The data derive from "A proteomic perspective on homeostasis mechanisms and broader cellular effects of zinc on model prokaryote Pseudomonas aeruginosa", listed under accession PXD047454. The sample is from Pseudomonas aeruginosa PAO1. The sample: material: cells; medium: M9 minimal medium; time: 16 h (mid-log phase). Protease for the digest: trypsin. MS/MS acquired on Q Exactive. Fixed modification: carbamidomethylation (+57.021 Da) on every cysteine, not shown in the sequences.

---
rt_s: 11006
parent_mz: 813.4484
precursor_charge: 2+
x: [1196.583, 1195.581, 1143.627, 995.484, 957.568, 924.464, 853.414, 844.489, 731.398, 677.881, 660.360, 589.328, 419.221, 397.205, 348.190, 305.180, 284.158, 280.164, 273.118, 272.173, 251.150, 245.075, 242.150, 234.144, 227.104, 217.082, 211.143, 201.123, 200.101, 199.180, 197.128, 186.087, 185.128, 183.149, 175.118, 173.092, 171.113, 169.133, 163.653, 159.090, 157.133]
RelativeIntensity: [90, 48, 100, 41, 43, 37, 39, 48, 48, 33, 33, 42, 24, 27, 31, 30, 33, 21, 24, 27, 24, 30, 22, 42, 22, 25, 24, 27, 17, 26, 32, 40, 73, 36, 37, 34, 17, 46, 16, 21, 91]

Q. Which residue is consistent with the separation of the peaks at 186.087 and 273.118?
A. The gap comes to 87.031. The residue that fits is serine (S), residue mass 87.032.

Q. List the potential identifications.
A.
* ANSPLGEILAAGLANSK	99%

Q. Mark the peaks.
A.
y12: 1143.627
y8: 731.398
y9: 844.489
y10: 957.568
y2: 234.144
y6: 589.328
b2: 186.087
y7: 660.360
y3: 348.190
PLGE internal: 397.205
y4: 419.221
b3: 273.118
AGL internal: 242.150
AAG internal: 200.101

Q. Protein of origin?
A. Probable tolQ-type transport protein (PA2983, Q9HZM1), residues 66 to 82.

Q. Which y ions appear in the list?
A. y2, y3, y4, y6, y7, y8, y9, y10 and y12.

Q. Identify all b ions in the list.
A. b2 and b3.